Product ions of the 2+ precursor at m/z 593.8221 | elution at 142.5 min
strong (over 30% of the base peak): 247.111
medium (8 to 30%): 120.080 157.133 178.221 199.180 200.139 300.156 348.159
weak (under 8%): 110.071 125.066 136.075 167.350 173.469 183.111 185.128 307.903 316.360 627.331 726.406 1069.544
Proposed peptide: ALDLDVVLTPM 99%
Modified residues: none | Chemical formula: C53H91N11O17S | Monoisotopic mass: 1185.6315 Da | Mass error: -1.6 ppm | Backbone bonds with an ion: 6 of 10 | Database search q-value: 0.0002 | Species: Homo sapiens | Measured neutral mass: 1185.630 Da | Order not fixed by the main ion series: A1-L2, L4-V6, P10-M11
Annotated peaks: y2+ 247.111, y3+ 348.159, b2+ 185.128, b3+ 300.156, b6+ 627.331, b7+ 726.406, a2+ 157.133

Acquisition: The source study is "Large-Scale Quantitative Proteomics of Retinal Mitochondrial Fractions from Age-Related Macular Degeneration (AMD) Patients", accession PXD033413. Derived from Homo sapiens. Recorded for this sample: material: retinal pigment epithelium, organelle-enriched fraction; clinical group: no AMD (Minnesota Grading System stage 1). Proteolysis: trypsin. Data were collected on Orbitrap Fusion Lumos.